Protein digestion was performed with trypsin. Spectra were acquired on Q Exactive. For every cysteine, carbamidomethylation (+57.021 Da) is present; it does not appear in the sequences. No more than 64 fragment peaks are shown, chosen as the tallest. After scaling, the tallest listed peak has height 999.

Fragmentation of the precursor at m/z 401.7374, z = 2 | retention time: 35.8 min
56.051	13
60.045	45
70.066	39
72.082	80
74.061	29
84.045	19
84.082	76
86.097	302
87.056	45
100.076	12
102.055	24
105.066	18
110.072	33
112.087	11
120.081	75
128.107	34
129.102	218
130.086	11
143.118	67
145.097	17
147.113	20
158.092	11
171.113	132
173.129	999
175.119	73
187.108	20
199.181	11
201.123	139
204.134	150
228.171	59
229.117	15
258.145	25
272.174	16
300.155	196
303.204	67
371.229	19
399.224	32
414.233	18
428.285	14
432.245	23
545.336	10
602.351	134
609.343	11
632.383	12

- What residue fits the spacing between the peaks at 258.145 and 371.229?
  Subtraction gives 113.084, which matches the residue mass of leucine or isoleucine (L/I) (113.084).

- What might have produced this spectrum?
  SIGIEVKG
Reliability: almost certain, 99%

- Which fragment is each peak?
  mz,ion
204.134,y2
303.204,y3
432.245,y4
602.351,y6
201.123,b2
258.145,b3
371.229,b4
187.108,y2-NH3
414.233,y4-H2O
60.045,a1
173.129,a2
143.118,int(IG-CO)
171.113,int(IG)
228.171,int(VK)
229.117,int(EV)
300.155,int(GIE)
399.224,int(GIEV)
72.082,imm. V
84.045,imm. E-H2O
84.082,imm. K-NH3
86.097,imm. L/I
102.055,imm. E

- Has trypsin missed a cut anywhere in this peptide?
  1 missed: after K7.

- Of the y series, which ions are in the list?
  y2, y3, y4 and y6.

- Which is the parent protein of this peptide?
  Large ribosomal subunit protein uL11 (rplK, A1B011), residues 143 to 150.